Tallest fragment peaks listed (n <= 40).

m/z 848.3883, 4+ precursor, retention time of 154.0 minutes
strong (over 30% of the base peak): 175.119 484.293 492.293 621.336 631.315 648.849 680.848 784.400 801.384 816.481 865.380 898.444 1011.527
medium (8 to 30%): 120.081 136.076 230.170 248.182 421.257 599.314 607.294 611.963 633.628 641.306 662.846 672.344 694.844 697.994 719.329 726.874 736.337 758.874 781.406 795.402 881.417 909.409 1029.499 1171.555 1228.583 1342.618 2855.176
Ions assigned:
| m/z | ion |
|---|---|
| 898.44 | y(7)+ |
| 492.29 | y(4)+ |
| 784.40 | y(6)+ |
| 1011.53 | y(8)+ |
| 621.34 | y(5)+ |
| 801.38 | b(5)-CH4SO+ |
| 175.12 | y(1)+ |
| 865.38 | b(5)+ |
| 230.17 | intact tag |
| 736.34 | b(4)+ |
| 1228.58 | y(10)+ |
| 1029.50 | b(7)-CH4SO+ |
| 881.42 | y(7)-NH3+ |
| 1171.56 | y(9)+ |
| 120.08 | immonium F |
| 136.08 | immonium Y |
| 421.26 | y(3)+ |
| 672.34 | b(4)-CH4SO+ |
| 607.29 | b(3)+ |
| 1342.62 | y(11)+ |
Proposed peptide: [TMT6plex]-M[Oxidation]TEEEVEM[Oxidation]LVAGHEDSNGC[Carbamidomethyl]INYEAFVR [0.90]
Bonds covered: 13 of 26
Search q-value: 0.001
Organism: Homo sapiens
Residues whose order the peaks leave open: M1-E3, V6-S16, F25-V26

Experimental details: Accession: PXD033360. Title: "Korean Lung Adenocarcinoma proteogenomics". organism=Homo sapiens. Recorded for this sample: material: lung tissue; clinical group: never-smoker lung adenocarcinoma without EGFR or ALK alteration; extract: tryptic peptides, high-pH reversed-phase fraction, global proteome; fraction: 11. Digested with trypsin. Fragmentation by HCD; spectra measured on Q Exactive.